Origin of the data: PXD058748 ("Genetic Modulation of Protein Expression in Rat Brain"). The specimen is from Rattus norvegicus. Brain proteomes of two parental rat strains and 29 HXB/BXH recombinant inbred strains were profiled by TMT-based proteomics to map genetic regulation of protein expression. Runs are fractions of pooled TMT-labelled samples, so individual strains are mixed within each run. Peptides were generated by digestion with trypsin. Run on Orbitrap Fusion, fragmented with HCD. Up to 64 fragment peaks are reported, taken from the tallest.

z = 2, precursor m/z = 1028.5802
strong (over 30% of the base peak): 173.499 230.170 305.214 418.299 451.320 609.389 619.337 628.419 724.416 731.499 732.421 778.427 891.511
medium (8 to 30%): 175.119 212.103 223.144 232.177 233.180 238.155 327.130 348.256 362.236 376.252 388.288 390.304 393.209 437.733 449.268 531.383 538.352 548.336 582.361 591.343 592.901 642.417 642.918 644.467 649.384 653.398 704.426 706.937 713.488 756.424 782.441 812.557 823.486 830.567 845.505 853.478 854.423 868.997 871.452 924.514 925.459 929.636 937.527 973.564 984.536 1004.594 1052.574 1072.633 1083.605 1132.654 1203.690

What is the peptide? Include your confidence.
(+304.21)-ANELLQVIDSSMK(+304.21)
Assignment confidence: secure

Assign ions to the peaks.
305.214: cleaved tag, 348.256: a1, 376.252: b1, 451.320: y1, 582.361: y2, 591.343: a3, 619.337: b3, 704.426: a4, 732.421: b4, 756.424: y4, 845.505: b5, 854.423: y5-NH3, 871.452: y5, 973.564: b6, 984.536: y6, 1072.633: b7, 1083.605: y7

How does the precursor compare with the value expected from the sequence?
The expected m/z is 1028.5838, making the error -3.5 ppm.

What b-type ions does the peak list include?
b1, b3, b4, b5, b6 and b7.

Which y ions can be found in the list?
y1, y2, y4, y5, y6 and y7.